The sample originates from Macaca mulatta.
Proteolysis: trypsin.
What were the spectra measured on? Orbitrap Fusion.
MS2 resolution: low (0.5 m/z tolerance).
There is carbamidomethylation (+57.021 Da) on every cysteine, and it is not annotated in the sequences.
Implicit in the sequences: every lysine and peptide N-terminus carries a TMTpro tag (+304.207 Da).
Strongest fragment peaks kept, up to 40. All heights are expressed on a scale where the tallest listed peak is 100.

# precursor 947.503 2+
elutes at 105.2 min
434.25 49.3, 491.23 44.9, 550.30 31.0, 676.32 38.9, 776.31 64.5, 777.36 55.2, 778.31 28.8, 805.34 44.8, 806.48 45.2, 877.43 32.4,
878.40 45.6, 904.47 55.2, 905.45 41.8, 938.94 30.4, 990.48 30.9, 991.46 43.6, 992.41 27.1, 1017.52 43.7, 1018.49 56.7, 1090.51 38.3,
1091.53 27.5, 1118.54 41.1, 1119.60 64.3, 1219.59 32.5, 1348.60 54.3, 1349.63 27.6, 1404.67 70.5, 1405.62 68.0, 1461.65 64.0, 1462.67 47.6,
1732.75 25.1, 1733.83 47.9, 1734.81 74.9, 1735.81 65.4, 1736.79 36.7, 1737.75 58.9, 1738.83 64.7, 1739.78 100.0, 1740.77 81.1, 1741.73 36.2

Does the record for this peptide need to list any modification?
Negative.

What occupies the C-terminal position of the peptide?
The residue is arginine (R).

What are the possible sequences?
EIEEVLTPEMLMR (99%)

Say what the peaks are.
434.25 (b1), 550.30 (y4), 676.32 (b3), 776.31 (y6), 805.34 (b4), 877.43 (y7), 904.47 (b5), 990.48 (y8), 1017.52 (b6), 1118.54 (b7)

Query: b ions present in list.
b1, b3, b4, b5, b6 and b7.

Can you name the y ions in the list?
y4, y6, y7 and y8.